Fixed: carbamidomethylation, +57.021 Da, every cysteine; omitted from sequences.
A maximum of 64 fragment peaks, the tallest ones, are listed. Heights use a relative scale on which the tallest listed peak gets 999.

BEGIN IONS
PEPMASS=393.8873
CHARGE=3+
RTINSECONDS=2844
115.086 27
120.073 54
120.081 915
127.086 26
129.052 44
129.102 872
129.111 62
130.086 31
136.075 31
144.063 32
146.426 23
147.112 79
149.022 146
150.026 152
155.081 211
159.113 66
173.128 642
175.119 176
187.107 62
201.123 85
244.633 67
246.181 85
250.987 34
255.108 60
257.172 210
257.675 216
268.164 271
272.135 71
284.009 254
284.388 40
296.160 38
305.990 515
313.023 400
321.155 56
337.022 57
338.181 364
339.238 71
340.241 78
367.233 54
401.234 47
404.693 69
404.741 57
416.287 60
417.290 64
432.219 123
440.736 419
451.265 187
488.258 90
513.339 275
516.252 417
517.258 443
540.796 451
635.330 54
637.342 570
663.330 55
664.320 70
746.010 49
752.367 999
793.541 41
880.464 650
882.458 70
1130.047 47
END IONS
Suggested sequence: VSIKDWIYR
Reliability: high, 99%
PTMs: none
Elemental formula: C56H86N14O14
Theoretical neutral mass: 1178.6448 Da
Mass error: -4.0 ppm
Share of listed intensity explained: 35%
Bonds covered: 8 of 8
From protein: Integrator complex subunit 2 (INTS2, Q9H0H0)
Organism: Homo sapiens
Precursor neutral mass: 1178.640 Da
Peak identities: 175.119 y1+, 338.181 y2+, 451.265 y3+, 637.342 y4+, 752.367 y5+, 880.464 y6+, 440.736 y6++, 540.796 y8++, 187.107 b2+, 321.155 y2-NH3+, 432.219 y6-NH3++, 159.113 a2+, 136.075 immonium Y

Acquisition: The sample comes from Homo sapiens. The peptides result from digestion with trypsin. Tandem mass spectra were obtained by HCD.